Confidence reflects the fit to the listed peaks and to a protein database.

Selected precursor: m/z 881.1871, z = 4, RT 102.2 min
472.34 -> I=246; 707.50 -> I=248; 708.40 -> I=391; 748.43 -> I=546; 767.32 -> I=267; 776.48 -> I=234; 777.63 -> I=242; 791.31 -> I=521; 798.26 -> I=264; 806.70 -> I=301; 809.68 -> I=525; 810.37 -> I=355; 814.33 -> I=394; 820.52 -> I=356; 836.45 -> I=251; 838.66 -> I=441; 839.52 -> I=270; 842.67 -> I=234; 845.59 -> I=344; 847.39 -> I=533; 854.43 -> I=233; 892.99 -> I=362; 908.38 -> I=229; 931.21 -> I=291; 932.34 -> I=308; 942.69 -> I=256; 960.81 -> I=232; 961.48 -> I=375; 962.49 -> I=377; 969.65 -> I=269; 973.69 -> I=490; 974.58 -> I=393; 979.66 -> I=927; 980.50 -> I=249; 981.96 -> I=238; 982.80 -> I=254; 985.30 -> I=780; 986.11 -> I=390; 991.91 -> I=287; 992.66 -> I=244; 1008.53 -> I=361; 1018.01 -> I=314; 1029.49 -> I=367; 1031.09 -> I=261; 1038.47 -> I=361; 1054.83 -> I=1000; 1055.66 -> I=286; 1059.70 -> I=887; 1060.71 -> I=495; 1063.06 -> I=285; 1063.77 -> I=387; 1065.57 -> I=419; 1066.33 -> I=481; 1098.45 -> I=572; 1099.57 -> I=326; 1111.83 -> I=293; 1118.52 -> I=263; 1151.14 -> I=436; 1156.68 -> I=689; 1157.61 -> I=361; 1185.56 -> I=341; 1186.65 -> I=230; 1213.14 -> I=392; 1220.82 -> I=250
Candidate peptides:
* GIDFK(+8.01)EDGNILGHK(+8.01)LEYNYNSHNVYIMADK(+8.01) (0.99)
Modifications: a heavy SILAC label on K5, a heavy SILAC label on K14 and a heavy SILAC label on K30 | Precursor mass error: +1.3 ppm | Explained intensity: 26% | Bonds covered: 11 of 29 | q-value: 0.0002 | Taxon: Aequorea victoria
Matched peaks:
- 472.34: y4
- 748.43: y6
- 847.39: y7
- 961.48: y8
- 973.69: b17 2+
- 985.30: y25 3+
- 991.91: y16 2+
- 1059.70: y17 2+
- 1098.45: y9
- 1099.57: y9 M+1
- 1156.68: y19 2+
- 1185.56: y10
- 1186.65: y10 M+1

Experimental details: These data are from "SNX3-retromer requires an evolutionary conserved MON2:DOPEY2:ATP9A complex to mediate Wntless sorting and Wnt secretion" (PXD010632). This sample is of Homo sapiens origin. The sample: strain: RPE-1; material: cell lysate; extract: GFP nanotrap immunoprecipitation; silac channels: GFP (light), GFP-SNX3 (medium), GFP-SNX12 (heavy). The proteins were cleaved with trypsin. Measured on LTQ Orbitrap Velos (CID). Expect fragment mass errors of up to 0.5 m/z.